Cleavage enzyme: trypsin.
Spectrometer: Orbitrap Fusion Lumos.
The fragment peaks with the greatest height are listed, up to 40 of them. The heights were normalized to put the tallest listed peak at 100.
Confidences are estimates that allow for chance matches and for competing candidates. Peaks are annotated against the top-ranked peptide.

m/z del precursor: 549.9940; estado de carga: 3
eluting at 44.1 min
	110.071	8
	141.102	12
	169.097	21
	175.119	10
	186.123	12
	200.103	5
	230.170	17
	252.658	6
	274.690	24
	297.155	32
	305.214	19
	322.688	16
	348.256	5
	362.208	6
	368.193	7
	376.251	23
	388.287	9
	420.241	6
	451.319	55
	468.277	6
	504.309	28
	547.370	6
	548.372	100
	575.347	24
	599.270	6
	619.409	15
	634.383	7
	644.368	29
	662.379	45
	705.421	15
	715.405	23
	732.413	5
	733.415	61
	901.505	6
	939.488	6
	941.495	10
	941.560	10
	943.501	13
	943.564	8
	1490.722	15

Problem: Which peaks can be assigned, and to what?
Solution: y2 = 548.372, b5 = 733.415, y1 = 451.319, b4 = 662.379, int. PAQ = 297.155, b4-H2O = 644.368, b2 = 504.309, y2++ = 274.690, b3 = 575.347, b1 = 376.251, b5-H2O = 715.405, int. AP = 169.097, tag ion = 305.214, y3 = 619.409, a5 = 705.421, int. AP-CO = 141.102, a4 = 634.383, int. APAQ = 368.193, b7 = 901.505, int. QA = 200.103, a1 = 348.256

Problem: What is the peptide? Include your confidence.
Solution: [TMTpro]-AQASAPAQAPK[TMTpro]
Confidence: almost certain

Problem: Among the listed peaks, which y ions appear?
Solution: y1, y2 and y3.